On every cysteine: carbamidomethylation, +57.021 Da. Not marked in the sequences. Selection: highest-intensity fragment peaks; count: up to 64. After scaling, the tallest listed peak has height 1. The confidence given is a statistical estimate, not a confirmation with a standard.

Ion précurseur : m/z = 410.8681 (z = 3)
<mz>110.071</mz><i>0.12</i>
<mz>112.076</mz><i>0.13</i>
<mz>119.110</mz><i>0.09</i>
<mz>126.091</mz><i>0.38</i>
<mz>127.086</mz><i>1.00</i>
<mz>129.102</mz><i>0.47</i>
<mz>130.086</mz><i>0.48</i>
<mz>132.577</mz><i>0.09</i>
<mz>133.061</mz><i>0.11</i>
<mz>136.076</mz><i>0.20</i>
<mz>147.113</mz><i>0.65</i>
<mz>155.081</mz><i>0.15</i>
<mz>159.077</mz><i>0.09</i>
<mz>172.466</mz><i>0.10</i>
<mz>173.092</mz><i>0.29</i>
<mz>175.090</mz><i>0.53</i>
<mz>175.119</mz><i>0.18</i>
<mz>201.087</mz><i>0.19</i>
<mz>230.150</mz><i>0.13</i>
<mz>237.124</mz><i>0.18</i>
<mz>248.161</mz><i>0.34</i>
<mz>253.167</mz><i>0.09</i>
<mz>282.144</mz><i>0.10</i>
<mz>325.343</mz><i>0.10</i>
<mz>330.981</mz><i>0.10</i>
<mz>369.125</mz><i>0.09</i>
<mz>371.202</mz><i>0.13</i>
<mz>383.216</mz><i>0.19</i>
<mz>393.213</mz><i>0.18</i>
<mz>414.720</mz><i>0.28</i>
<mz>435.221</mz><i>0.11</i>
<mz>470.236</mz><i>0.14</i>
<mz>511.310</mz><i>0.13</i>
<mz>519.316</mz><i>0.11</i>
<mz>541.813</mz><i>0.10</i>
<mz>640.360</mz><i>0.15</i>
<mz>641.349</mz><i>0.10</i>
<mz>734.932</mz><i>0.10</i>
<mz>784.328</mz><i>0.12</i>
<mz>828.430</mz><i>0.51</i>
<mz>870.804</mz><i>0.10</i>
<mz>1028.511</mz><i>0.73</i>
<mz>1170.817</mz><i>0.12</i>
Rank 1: AMAESTEKHAR (99%)
PTMs: none
Formula: C49H83N17O18S
Matched intensity: 32%
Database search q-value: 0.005
Source protein: E3 ubiquitin-protein ligase HUWE1 (HUWE1, Q7Z6Z7)
Species: Homo sapiens
Neutral mass: 1229.582 Da
Termini: one end was not made by the enzyme
Order taken from the database: A1-M2, A3-E4, H9-A10
Peak labels:
<mz>110.071</mz><i>0.12</i> = imm. H
<mz>112.076</mz><i>0.13</i> = ?
<mz>119.110</mz><i>0.09</i> = ?
<mz>126.091</mz><i>0.38</i> = ?
<mz>127.086</mz><i>1.00</i> = ?
<mz>129.102</mz><i>0.47</i> = ?
<mz>130.086</mz><i>0.48</i> = ?
<mz>132.577</mz><i>0.09</i> = ?
<mz>133.061</mz><i>0.11</i> = ?
<mz>136.076</mz><i>0.20</i> = ?
<mz>147.113</mz><i>0.65</i> = ?
<mz>155.081</mz><i>0.15</i> = ?
<mz>159.077</mz><i>0.09</i> = ?
<mz>172.466</mz><i>0.10</i> = ?
<mz>173.092</mz><i>0.29</i> = ?
<mz>175.090</mz><i>0.53</i> = a2
<mz>175.119</mz><i>0.18</i> = y1
<mz>201.087</mz><i>0.19</i> = ?
<mz>230.150</mz><i>0.13</i> = ?
<mz>237.124</mz><i>0.18</i> = ?
<mz>248.161</mz><i>0.34</i> = ?
<mz>253.167</mz><i>0.09</i> = ?
<mz>282.144</mz><i>0.10</i> = ?
<mz>325.343</mz><i>0.10</i> = ?
<mz>330.981</mz><i>0.10</i> = ?
<mz>369.125</mz><i>0.09</i> = ?
<mz>371.202</mz><i>0.13</i> = y6(2+)
<mz>383.216</mz><i>0.19</i> = y3
<mz>393.213</mz><i>0.18</i> = ?
<mz>414.720</mz><i>0.28</i> = y7(2+)
<mz>435.221</mz><i>0.11</i> = ?
<mz>470.236</mz><i>0.14</i> = y8-H2O(2+)
<mz>511.310</mz><i>0.13</i> = y4
<mz>519.316</mz><i>0.11</i> = ?
<mz>541.813</mz><i>0.10</i> = ?
<mz>640.360</mz><i>0.15</i> = y5
<mz>641.349</mz><i>0.10</i> = ?
<mz>734.932</mz><i>0.10</i> = ?
<mz>784.328</mz><i>0.12</i> = ?
<mz>828.430</mz><i>0.51</i> = y7
<mz>870.804</mz><i>0.10</i> = ?
<mz>1028.511</mz><i>0.73</i> = y9
<mz>1170.817</mz><i>0.12</i> = ?

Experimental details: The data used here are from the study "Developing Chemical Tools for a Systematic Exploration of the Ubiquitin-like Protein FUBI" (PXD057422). The sample comes from Homo sapiens. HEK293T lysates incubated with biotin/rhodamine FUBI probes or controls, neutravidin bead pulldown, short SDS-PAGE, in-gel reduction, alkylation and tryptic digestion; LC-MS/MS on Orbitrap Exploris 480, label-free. Sample conditions: strain: HEK293T; material: cell lysate pulldown; extract: neutravidin affinity pulldown. The proteins were cleaved with trypsin. Instrument of acquisition: Orbitrap Exploris 480. Note that fragments of known charge are reported as if singly charged.